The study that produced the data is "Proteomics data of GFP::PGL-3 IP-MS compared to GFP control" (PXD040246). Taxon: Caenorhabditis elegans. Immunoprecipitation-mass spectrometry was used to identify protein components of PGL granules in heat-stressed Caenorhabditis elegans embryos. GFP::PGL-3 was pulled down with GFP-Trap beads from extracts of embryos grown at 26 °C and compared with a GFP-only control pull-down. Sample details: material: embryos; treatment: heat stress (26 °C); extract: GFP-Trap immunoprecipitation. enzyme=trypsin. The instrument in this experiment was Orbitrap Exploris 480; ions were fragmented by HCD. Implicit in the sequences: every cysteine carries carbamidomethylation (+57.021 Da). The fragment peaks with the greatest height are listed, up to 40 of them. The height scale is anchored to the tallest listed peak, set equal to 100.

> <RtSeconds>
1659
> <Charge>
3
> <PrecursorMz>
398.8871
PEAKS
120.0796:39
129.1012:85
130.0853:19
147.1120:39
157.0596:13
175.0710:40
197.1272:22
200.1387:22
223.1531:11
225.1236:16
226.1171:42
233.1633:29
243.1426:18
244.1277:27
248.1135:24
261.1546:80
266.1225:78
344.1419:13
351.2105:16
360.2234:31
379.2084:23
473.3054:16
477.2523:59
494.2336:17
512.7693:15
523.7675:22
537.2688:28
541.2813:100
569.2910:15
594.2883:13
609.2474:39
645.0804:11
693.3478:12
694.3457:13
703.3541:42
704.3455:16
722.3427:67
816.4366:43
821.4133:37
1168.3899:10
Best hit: IGAHIDDIVNK
Probability correct: 99%
Formula: C52H87N15O17; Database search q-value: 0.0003
Peak assignments: 541.2813 y(10)++, 129.1012 y(1)-H2O, 261.1546 y(2), 266.1225 internal GAH, 722.3427 b(7), 477.2523 y(8)++, 816.4366 y(7), 703.3541 y(6), 147.1120 y(1), 360.2234 y(3), 244.1277 y(2)-NH3, 379.2084 b(4), 130.0853 y(1)-NH3, 243.1426 y(2)-H2O, 473.3054 y(4), 351.2105 a(4), 512.7693 y(9)++, 694.3457 a(7), 344.1419 internal IDD